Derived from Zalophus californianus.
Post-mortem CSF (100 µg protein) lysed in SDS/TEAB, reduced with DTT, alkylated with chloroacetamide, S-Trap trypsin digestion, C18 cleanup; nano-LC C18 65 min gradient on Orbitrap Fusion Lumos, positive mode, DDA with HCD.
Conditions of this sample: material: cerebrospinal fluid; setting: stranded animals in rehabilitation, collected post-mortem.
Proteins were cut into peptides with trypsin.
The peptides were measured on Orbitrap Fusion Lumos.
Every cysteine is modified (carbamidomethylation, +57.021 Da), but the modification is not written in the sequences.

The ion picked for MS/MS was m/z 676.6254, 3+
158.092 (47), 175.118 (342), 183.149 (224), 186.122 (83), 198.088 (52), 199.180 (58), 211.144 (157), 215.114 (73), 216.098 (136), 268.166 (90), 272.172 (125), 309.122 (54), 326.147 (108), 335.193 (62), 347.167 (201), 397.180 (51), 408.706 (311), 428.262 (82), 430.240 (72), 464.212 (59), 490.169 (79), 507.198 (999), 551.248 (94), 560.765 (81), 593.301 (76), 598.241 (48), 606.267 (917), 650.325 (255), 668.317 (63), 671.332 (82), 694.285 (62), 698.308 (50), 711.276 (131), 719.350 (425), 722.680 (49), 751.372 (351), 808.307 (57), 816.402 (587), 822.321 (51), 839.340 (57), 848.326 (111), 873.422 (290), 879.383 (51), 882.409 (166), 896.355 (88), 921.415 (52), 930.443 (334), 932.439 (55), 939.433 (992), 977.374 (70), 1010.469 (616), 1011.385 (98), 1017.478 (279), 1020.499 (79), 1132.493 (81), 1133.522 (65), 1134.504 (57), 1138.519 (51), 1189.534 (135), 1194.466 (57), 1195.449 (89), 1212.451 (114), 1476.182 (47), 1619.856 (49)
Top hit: YGKDSCQGDSGGPLVCGDR
Estimated confidence: 99%
Next best: -
Chemical formula: C80H126N26O32S2
Calculated monoisotopic mass: 2026.8473 Da
Error: +3.5 ppm
Matched intensity: 57%
Bonds covered: 14 of 18
Stretches of unproven order: Y1-D4, G17-D18
Ions assigned: 158.092 [y1-NH3], 175.118 [y1], 183.149 [internal PL-CO], 186.122 [internal GK], 211.144 [internal PL], 268.166 [internal GPL], 347.167 [y3], 408.706 [y7++], 464.212 [b4], 490.169 [y4-NH3], 507.198 [y4], 551.248 [b5], 606.267 [y5], 711.276 [b6], 719.350 [y6], 816.402 [y7], 839.340 [b7], 873.422 [y8], 896.355 [b8], 930.443 [y9], 1011.385 [b9], 1017.478 [y10], 1132.493 [y11], 1189.534 [y12], 1212.451 [b12]